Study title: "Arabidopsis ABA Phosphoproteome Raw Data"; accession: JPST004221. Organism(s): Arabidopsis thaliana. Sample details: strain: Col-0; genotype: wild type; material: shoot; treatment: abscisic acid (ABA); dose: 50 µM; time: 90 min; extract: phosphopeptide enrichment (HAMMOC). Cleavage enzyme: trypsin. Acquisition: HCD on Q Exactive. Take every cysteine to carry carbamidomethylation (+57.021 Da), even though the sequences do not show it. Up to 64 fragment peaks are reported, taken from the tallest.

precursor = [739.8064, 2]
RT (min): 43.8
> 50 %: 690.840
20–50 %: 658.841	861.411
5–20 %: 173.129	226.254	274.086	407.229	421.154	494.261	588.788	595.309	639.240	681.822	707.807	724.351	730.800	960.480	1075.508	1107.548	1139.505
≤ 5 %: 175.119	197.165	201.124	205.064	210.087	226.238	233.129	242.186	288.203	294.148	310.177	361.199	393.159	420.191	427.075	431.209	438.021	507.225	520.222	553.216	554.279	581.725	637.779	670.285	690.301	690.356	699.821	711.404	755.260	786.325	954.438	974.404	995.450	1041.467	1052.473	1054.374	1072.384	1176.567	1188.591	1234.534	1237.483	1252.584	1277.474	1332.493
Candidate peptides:
- GM[Oxidation]S[Phospho]FVHETSPYK 0.99
PTMs: oxidation on M2 and phosphorylation on S3
Mass error: +2.3 ppm
Intensity explained: 39%
Observed mass: 1477.598 Da
Order not shown by the fragments: G1-M2
Ions assigned: 205.06 (b2), 274.09 (b3-H3PO4), 310.18 (y2), 407.23 (y3), 421.15 (b4-H3PO4), 431.21 (y7^2+), 494.26 (y4), 520.22 (b5-H3PO4), 554.28 (y9^2+), 588.79 (y10-H3PO4^2+), 595.31 (y5), 637.78 (y10^2+), 707.81 (p-CH4SO^2+), 724.35 (y6), 730.80 (p-H2O^2+), 755.26 (b6), 786.33 (b7-H3PO4), 861.41 (y7), 960.48 (y8), 974.40 (b9-H3PO4), 1054.37 (b9-H2O), 1072.38 (b9), 1107.55 (y9), 1176.57 (y10-H3PO4), 1332.49 (b11)